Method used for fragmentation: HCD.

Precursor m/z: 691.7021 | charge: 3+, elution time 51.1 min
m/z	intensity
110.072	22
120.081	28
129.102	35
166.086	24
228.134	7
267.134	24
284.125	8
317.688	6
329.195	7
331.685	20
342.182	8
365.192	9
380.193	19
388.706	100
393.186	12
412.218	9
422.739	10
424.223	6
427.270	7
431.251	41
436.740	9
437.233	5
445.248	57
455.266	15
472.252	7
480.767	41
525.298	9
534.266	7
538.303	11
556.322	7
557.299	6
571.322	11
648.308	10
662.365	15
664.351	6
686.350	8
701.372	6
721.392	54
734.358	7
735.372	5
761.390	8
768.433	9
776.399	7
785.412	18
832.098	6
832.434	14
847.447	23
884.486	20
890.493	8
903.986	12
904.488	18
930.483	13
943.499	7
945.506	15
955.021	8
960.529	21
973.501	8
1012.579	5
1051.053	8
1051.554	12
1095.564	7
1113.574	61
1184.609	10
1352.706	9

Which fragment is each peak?
388.706 (b7++) | 1113.574 (y10) | 445.248 (b8++) | 721.392 (y6) | 480.767 (b9++) | 120.081 (Imm-F) | 267.134 (y2) | 166.086 (y1) | 847.447 (b16++) | 110.072 (Imm-H) | 960.529 (b9) | 331.685 (b6++) | 380.193 (b7-NH3++) | 904.488 (b17++ isotope) | 662.365 (b6) | 945.506 (b18-H2O++) | 455.266 (int. PPFL) | 903.986 (b17++) | 393.186 (int. PGTH) | 648.308 (int. PADLHN) | 1184.609 (y11) | 365.192 (int. LHN) | 1352.706 (b13) | 436.740 (b8-NH3++) | 412.218 (b4) | 525.298 (b5) | 342.182 (int. PPF) | 284.125 (int. PAD) | 776.399 (b7) | 534.266 (int. PADLH) | 472.252 (b9-NH3++) | 1095.564 (y10-H2O) | 228.134 (int. NL) | 943.499 (b9-NH3)

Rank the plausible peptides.
KPADLHNLAPGTHPPFLTF
Conf.: high, 99%

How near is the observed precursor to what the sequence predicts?
Theoretical m/z 691.7021; mass error +0.1 ppm.

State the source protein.
Chloride intracellular channel protein 5 (CLIC5, Q9NZA1), residues 218 to 236.

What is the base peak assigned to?
The ion observed at m/z 388.706 is b7++. It represents the first 7 residues (KPADLHN), charge 2+.